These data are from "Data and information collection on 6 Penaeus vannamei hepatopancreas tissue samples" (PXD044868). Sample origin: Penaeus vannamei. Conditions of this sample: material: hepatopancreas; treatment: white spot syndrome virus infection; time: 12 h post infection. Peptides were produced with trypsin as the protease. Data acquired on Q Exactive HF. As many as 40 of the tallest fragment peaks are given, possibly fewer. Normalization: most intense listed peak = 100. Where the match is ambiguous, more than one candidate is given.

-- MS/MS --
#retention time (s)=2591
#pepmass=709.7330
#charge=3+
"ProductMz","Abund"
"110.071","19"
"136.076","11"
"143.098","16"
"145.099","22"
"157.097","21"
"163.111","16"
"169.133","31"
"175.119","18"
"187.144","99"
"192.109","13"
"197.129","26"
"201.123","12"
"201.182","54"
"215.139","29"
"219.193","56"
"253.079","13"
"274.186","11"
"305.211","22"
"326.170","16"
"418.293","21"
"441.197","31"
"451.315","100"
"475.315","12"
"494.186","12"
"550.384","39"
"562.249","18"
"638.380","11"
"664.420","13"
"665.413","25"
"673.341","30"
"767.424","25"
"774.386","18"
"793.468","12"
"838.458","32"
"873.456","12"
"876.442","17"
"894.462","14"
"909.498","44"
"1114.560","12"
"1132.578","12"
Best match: (+304.21)-LGYEAAPVEDIDVK(+304.21)
Est. probability: 99%
Modified residues: an iTRAQ 8-plex tag on the N-terminus and an iTRAQ 8-plex tag on K14
Theoretical neutral mass: 2126.1721 Da
Backbone bonds with an ion: 9 of 13
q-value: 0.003
Protein: Putative E1b-55kD-associated protein (C7M84_014819, A0A3R7SMF4)
Species: Penaeus vannamei
Order not fixed by the main ion series: P7-I11
Peak assignments:
451.315 y1 +K(+304.21)
550.384 y2 +V
665.413 y3 +D
418.293 b1 +(+304.21)-L
475.315 b2 +G
638.380 b3 +Y
767.424 b4 +E
838.458 b5 +A
909.498 b6 +A
326.170 int PVE
441.197 int PVED
136.076 immonium Y
305.211 tag ion